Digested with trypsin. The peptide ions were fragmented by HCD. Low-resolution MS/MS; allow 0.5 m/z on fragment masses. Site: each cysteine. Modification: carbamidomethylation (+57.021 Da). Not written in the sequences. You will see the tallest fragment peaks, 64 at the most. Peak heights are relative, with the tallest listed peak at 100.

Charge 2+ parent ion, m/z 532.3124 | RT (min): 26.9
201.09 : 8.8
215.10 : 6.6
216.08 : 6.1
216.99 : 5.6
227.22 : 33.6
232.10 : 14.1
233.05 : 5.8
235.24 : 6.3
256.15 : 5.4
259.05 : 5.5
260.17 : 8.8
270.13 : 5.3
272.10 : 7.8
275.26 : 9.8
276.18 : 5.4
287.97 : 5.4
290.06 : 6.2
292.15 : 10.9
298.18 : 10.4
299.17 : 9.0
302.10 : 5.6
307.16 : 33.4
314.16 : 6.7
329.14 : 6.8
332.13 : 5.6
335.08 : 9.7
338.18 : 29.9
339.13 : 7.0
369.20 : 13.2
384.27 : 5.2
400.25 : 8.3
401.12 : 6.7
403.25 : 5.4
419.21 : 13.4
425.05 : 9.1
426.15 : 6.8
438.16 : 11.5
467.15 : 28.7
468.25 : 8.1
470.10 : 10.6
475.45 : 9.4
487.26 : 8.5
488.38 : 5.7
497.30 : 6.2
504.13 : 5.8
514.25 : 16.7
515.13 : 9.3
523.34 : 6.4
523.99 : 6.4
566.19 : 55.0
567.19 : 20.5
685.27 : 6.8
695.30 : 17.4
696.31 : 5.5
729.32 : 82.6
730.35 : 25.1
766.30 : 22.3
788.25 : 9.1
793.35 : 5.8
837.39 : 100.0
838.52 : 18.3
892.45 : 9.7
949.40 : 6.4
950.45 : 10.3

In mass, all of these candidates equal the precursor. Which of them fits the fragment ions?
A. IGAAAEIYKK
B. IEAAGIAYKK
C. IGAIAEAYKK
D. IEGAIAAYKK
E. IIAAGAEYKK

Answer: E

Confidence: confident, 99%
Assignments:
- 227.22: b2
- 270.13: a3
- 275.26: y2
- 298.18: b3
- 369.20: b4
- 419.21: y8^2
- 438.16: y3
- 497.30: b6
- 523.34: prec-H2O^2
- 695.30: y6
- 696.31: y6 M+1
- 766.30: y7
- 837.39: y8
- 838.52: y8 M+1
- 950.45: y9